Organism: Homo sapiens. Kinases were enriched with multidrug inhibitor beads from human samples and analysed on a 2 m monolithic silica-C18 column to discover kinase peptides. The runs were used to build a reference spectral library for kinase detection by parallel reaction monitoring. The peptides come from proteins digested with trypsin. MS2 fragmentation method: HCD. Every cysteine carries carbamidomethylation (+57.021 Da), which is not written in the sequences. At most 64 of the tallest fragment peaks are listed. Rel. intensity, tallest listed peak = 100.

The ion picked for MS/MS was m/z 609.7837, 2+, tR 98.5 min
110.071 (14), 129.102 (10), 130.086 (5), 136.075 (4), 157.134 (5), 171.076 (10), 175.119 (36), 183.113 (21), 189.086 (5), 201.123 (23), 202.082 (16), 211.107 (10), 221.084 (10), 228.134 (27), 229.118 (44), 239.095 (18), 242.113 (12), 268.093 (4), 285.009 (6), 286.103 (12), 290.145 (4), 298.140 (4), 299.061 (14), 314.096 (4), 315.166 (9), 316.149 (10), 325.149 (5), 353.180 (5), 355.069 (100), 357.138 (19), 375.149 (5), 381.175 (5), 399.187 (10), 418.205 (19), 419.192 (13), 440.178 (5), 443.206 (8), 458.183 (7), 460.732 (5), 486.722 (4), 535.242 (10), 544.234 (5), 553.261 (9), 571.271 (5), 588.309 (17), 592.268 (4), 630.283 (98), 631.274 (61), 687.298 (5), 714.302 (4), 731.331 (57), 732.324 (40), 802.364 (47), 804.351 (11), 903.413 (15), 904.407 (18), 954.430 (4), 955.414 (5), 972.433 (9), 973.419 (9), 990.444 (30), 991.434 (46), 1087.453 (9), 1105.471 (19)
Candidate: IN[+0.9840]STATPDQDR
Confidence: very strong, 99%
Alternative assignments: none found
Modifications: deamidation on N2 | Molecular formula: C48H79N15O22 | Calculated mass: 1217.5524 Da | Share of listed intensity explained: 46% | Bonds covered: 9 of 10 | Taxon: Homo sapiens
Fragment assignments: {"y1": 175.119, "y2": 290.145, "y3": 418.205, "y5": 630.283, "y6": 731.331, "y7": 802.364, "y8": 903.413, "y9": 990.444, "y10": 1105.471, "b2": 229.118, "b3": 316.149, "y6-NH3": 714.302, "y8-H2O(2+)": 443.206, "y9-H2O": 972.433, "y9-NH3": 973.419, "y9-H2O(2+)": 486.722, "y10-H2O": 1087.453, "y10-H2O(2+)": 544.234, "b2-H2O": 211.107, "b3-H2O": 298.140, "b4-H2O": 399.187, "b6-H2O": 571.271, "a2": 201.123, "internal-ST-H2O": 171.076, "internal-ST": 189.086, "internal-N[+0.9840]STA": 375.149}